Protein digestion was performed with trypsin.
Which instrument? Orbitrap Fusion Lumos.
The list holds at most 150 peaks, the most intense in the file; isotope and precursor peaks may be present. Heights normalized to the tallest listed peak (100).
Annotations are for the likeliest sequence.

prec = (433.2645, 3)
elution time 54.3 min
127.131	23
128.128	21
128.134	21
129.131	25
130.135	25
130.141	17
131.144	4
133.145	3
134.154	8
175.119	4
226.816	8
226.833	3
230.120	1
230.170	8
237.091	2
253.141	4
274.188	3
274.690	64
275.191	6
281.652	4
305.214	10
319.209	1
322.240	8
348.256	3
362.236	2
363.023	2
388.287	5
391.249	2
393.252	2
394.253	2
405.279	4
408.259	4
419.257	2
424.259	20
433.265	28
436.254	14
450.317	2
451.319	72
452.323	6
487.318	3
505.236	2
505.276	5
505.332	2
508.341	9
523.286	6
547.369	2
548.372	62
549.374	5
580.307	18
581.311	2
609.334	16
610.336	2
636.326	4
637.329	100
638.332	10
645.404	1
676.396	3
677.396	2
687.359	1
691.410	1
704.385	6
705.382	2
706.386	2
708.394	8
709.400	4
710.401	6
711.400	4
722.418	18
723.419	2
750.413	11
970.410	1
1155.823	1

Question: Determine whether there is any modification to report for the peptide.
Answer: Yes, the peptide is modified: a TMTpro tag on the N-terminus and a TMTpro tag on K7.

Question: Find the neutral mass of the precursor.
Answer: 1296.772 Da, found by subtracting 1.00728 from the m/z and multiplying the difference by 3.

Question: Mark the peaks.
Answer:
mz,ion
451.319,y1 +K(+304.21)
548.372,y2 +P
274.690,y2²⁺
436.254,b1 +(+304.21)-M
523.286,b2 +S
580.307,b3 +G
637.329,b4 +G
750.413,b5 +L
505.276,b2-H2O
408.259,a1
609.334,a4
722.418,a5
433.265,p³⁺
305.214,tag ion
127.131,tag reporter
128.128,tag reporter
128.134,tag reporter
129.131,tag reporter
130.135,tag reporter
130.141,tag reporter
131.144,tag reporter
133.145,tag reporter
134.154,tag reporter
275.191,y2²⁺ M+1
452.323,y1 M+1
549.374,y2 M+1
581.311,b3 M+1
610.336,a4 M+1
638.332,b4 M+1
723.419,a5 M+1

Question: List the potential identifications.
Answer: (+304.21)-MSGGLPK(+304.21), probability 0.98

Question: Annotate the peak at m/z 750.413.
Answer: The peak at m/z 750.413 is the ion b5, which here means the first 5 residues (MSGGL), charge 1+.